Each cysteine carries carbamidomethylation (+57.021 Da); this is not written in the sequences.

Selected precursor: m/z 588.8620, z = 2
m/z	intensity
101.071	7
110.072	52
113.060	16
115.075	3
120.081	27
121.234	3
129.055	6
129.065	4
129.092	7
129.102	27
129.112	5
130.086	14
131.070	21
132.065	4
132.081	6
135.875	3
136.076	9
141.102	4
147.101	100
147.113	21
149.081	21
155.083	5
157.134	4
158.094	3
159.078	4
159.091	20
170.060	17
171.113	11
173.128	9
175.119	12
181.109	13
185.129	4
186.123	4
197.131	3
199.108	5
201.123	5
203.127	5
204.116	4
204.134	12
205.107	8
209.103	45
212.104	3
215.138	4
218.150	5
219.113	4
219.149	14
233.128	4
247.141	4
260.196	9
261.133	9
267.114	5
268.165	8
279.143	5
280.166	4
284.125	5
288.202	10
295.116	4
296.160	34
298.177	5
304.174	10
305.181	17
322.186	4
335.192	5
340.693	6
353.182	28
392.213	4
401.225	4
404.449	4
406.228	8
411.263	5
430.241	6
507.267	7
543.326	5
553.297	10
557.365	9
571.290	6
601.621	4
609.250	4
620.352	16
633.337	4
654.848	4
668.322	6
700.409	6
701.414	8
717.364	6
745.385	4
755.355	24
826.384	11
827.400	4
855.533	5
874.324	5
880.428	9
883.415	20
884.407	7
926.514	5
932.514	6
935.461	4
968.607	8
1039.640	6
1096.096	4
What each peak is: 147.113 [y1 +K]; 260.196 [y2 +L]; 557.365 [y5 +PTV]; 855.533 [y8 +ANL]; 968.607 [y9 +I]; 1039.640 [y10 +A]; 209.103 [b2 +HA]; 322.186 [b3 +I]; 507.267 [b5 +AN]; 620.352 [b6 +L]; 129.102 [y1-H2O]; 130.086 [y1-NH3]; 304.174 [b3-H2O]; 181.109 [a2]; 280.166 [int. PTV-H2O]; 298.177 [int. PTV]; 110.072 [immonium H]
Matches:
  HAIANLPTVLK: 0.99
PTMs: none
Elemental formula: C54H93N15O14
Calculated mass: 1175.7026 Da
Mass error: +5.8 ppm
Protein's organism: Chlamydomonas reinhardtii
Observed mass: 1175.709 Da
Residues the ladder does not order: A4-N5, P7-V9

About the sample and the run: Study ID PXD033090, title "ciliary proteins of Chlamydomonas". Organism(s): Chlamydomonas reinhardtii. Conditions of this sample: strain: 21gr (CC-1690, mt+); genotype: wild type; material: cilia. Proteins were digested with trypsin. MS instrument: Q Exactive HF | fragmentation: HCD.